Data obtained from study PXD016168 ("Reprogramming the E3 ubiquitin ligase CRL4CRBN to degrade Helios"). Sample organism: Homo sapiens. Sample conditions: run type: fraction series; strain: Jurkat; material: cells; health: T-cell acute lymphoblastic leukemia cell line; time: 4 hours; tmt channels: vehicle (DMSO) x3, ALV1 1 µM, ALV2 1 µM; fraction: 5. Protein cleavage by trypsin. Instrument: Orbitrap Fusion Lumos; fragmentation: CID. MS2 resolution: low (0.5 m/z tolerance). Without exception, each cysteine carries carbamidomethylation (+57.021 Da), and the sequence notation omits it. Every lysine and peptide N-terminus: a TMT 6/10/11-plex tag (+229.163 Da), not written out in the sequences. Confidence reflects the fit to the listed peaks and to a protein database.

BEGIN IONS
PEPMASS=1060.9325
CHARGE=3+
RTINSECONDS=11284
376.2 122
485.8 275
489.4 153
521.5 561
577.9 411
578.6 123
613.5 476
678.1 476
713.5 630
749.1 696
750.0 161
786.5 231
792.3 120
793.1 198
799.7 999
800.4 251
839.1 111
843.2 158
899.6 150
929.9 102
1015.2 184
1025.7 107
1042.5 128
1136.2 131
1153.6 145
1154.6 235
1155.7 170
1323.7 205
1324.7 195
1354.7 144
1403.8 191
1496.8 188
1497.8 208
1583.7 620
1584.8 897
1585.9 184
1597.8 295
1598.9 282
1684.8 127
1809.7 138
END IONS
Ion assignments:
- y1, 376.2
- b8++, 485.8
- y2, 489.4
- b9++, 521.5
- b11++, 613.5
- b12++, 678.1
- b13++, 713.5
- b14++, 749.1
- b6, 786.5
- y12++, 792.3
- b15++, 799.7
- b16-H2O++, 839.1
- y13++, 843.2
- b7, 899.6
- b17++, 929.9
- y8, 1153.6
- b10, 1154.6
- b10 13C, 1155.7
- y10, 1323.7
- y10 13C, 1324.7
- b12, 1354.7
- b14, 1496.8
- b14 13C, 1497.8
- y12, 1583.7
- b15, 1597.8
- b15 13C, 1598.9
- y13, 1684.8
Proposed peptide: TISALAIAALAEAATPYGIESFDSVLK (confidence 90%)
Chemical formula: C140[13C]8H240N30[15N]2O44 | Monoisotopic mass: 3179.7735 Da | Intensity explained: 72% | Source protein: Splicing factor 3B subunit 1 (SF3B1, O75533) | Protein positions: 703-729 | Neutral mass: 3179.776 Da | Order not fixed by the main ion series: T1-A6, P16-Y17, G18-I19, E20-V25